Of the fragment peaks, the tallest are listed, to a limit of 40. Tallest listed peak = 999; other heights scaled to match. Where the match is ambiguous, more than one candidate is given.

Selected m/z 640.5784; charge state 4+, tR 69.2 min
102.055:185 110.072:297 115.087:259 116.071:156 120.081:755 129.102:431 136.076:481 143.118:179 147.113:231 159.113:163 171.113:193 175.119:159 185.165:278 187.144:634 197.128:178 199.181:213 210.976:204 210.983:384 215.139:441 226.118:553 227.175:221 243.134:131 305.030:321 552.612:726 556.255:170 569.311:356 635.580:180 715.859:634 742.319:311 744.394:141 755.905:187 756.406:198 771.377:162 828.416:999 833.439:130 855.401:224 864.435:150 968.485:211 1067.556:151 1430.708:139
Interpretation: LTAFLESAAPQPEHVLIGEYSMR (0.90)
Modified residues: none | Calculated monoisotopic mass: 2558.2839 Da | Error: +0.2 ppm | Intensity explained: 71% | Cleavages seen: 10 of 22 | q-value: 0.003 | Protein match: HTH-type transcriptional repressor MelR (melR, O34829) | Taxon: Bacillus subtilis
Annotation:
102.055 185 immonium E
110.072 297 immonium H
115.087 259 none
116.071 156 none
120.081 755 immonium F
129.102 431 none
136.076 481 immonium Y
143.118 179 int(IG-CO)
147.113 231 none
159.113 163 none
171.113 193 int(IG)
175.119 159 y1
185.165 278 none
187.144 634 a2
197.128 178 b2-H2O
199.181 213 int(LI-CO)
210.976 204 none
210.983 384 none
215.139 441 b2
226.118 553 int(PQ)
227.175 221 int(LI)
243.134 131 int(LE)
305.030 321 none
552.612 726 y14+++
556.255 170 y4
569.311 356 none
635.580 180 none
715.859 634 y12++
742.319 311 y6
744.394 141 b7-H2O
755.905 187 none
756.406 198 none
771.377 162 y13-NH3++
828.416 999 y14++
833.439 130 b8
855.401 224 y7
864.435 150 none
968.485 211 y8
1067.556 151 y9
1430.708 139 y12

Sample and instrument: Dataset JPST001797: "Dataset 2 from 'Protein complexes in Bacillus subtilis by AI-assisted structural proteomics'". Material from Bacillus subtilis subsp. subtilis str. 168 was analysed. Whole-cell crosslinking mass spectrometry maps protein-protein interactions in Bacillus subtilis. Cells were crosslinked in suspension with the cleavable crosslinker DSSO, lysed, and this dataset covers the cell debris (insoluble) proteome, digested, enriched and fractionated by strong cation exchange and peptide size exclusion chromatography. Interactions were used to validate AlphaFold-Multimer structural models. Recorded for this sample: strain: 168; material: cell debris (insoluble fraction); treatment: in-cell crosslinking with DSSO; fraction: SCX 3, SEC 7. The proteins had been digested by trypsin. Source instrument: Q Exactive HF.